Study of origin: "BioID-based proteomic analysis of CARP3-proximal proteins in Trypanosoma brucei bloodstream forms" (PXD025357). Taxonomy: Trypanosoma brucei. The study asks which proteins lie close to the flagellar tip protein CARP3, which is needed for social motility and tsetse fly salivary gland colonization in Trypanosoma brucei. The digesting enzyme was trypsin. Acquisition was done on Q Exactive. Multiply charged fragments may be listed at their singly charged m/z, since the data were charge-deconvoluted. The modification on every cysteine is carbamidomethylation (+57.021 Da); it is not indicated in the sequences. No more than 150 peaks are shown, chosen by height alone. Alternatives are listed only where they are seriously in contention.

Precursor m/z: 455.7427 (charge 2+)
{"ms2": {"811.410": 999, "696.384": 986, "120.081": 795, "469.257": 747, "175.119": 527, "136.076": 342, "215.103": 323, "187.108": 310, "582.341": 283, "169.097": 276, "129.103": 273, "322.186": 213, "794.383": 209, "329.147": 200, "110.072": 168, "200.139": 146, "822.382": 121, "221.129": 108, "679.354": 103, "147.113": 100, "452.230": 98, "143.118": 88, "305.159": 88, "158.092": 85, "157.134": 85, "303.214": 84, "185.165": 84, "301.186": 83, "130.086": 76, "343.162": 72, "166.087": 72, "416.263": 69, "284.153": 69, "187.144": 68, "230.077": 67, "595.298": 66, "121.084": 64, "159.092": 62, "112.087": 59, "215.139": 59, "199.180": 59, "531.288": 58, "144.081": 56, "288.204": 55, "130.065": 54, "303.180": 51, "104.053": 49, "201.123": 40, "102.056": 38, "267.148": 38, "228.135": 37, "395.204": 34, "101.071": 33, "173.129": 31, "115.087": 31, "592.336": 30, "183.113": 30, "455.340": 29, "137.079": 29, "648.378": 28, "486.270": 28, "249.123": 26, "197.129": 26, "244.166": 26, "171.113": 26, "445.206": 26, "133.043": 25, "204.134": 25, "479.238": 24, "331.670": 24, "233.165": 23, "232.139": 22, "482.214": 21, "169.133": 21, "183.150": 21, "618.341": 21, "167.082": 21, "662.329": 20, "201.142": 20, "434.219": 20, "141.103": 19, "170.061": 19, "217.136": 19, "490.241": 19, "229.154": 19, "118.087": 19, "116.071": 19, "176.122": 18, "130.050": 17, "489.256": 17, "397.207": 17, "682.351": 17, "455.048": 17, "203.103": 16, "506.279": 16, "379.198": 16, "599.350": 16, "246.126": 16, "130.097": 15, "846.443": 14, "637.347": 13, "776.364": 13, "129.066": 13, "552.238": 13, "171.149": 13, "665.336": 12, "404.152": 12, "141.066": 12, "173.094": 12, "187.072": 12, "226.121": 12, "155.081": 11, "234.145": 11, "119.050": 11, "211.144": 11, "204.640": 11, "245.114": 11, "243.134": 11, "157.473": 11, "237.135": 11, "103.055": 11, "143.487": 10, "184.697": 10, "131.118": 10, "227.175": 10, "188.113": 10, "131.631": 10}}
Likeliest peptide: VDNIFFR [99%]
Molecular formula: C43H63N11O11
Calculated mass: 909.4709 Da
Mass error: -0.0 ppm
Matched intensity: 61%
Cleavages seen: 6 of 6
Protein match: Clu domain-containing protein (Tb08.4A8.470, Q57UX4)
Explained peaks: 175.119 y1, 322.186 y2, 469.257 y3, 582.341 y4, 696.384 y5, 811.410 y6, 215.103 b2, 329.147 b3, 158.092 y1-NH3, 305.159 y2-NH3, 452.230 y3-NH3, 679.354 y5-NH3, 794.383 y6-NH3, 397.207 y6-H2O^2, 187.108 a2, 200.139 int(NI-CO), 228.135 int(NI), 230.077 int(DN), 343.162 int(DNI), 112.087 imm. R-NH3, 120.081 imm. F, 121.084 imm. F+i, 176.122 y1+i, 188.113 a2+i, 201.142 int(NI-CO)+i